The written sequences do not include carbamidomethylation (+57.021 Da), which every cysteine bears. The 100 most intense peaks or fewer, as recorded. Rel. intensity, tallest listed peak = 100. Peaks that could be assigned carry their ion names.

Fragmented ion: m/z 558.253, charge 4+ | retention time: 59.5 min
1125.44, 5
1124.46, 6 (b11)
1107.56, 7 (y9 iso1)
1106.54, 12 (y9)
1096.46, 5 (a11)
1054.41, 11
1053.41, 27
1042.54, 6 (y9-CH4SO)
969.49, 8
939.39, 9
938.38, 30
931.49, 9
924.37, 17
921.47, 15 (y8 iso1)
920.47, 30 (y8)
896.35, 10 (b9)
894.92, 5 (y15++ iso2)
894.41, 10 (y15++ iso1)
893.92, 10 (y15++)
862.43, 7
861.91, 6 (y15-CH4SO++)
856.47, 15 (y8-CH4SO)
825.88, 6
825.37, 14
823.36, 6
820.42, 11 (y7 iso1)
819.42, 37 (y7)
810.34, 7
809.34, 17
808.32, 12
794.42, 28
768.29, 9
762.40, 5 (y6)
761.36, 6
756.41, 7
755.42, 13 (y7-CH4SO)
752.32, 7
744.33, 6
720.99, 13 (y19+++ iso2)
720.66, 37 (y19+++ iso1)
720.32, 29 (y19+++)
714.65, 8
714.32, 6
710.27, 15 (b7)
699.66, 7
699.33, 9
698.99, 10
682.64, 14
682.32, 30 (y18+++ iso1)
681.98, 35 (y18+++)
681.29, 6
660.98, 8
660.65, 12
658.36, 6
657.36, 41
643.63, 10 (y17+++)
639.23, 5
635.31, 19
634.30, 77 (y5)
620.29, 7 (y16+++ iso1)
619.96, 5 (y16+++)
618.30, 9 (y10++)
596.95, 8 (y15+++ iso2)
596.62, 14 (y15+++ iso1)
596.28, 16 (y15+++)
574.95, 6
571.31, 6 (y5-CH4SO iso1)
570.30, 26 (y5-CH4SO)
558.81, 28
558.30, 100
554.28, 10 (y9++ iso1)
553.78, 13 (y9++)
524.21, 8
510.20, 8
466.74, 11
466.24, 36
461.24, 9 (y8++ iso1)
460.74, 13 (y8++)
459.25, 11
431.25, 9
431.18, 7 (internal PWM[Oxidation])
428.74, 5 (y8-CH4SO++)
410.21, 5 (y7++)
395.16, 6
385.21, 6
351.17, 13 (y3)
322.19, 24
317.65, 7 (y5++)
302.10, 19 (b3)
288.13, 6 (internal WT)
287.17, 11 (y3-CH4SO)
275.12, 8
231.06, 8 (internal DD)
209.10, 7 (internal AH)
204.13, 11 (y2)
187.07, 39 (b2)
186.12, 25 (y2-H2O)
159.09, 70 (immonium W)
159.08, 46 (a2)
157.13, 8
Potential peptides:
#1 ADDAAHEEGVEWTGKPWM[Oxidation]GK	probable, 95%
Formula: C97H140N26O33S
Theoretical neutral mass: 2228.9797 Da
Matched intensity: 57%
Bond coverage: 15 of 19
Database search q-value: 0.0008
Source protein: Secretory-abundant heat soluble protein 2 (SAHS2, J7MAN2)
Protein positions: 20-39
Termini: one end was not made by the enzyme

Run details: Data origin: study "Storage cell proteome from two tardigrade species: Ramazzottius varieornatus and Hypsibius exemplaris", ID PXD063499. The study covers Ramazzottius varieornatus and Hypsibius exemplaris. Conditions of this sample: material: storage cells; treatment: starved 48 h. Digest: trypsin. How were the spectra acquired? On Orbitrap Exploris 480, using HCD.